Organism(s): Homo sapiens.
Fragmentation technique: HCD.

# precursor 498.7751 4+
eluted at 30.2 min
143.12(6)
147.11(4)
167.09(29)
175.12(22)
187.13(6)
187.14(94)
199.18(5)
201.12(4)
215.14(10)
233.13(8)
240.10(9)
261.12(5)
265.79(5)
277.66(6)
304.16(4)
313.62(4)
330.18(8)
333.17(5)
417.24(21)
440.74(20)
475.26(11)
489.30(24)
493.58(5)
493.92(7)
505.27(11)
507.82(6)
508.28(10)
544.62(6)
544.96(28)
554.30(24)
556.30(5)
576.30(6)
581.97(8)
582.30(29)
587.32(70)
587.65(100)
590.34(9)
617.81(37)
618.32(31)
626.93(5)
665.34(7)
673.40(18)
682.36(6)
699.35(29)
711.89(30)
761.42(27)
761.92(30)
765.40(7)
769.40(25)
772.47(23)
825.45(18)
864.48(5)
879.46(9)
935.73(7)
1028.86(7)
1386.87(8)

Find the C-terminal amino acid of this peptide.
It is arginine (R).

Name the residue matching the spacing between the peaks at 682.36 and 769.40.
The interval measures 87.04 and matches serine (S), residue mass 87.03.

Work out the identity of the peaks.
| m/z | ion |
|---|---|
| 175.12 | y1 |
| 304.16 | y2 |
| 417.24 | y3 |
| 554.30 | y4 |
| 277.66 | y4^2+ |
| 682.36 | y5 |
| 769.40 | y6 |
| 711.89 | y11^2+ |
| 761.42 | y12^2+ |
| 825.45 | y13^2+ |
| 215.14 | b2 |
| 665.34 | y5-NH3 |
| 333.17 | y5-NH3^2+ |
| 864.48 | y7-H2O |
| 187.14 | a2 |
| 761.92 | y12^2+ isotope |

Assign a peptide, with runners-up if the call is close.
TLQQVTRPWLSQHLER - 99%

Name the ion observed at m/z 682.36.
The m/z 682.36 peak is y5, meaning the last 5 residues (QHLER), charge 1+.

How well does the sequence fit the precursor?
Computed m/z 498.7748, giving +0.6 ppm error.

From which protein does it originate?
TELO2-interacting protein 2 (TTI2, Q6NXR4), residues 232 to 247.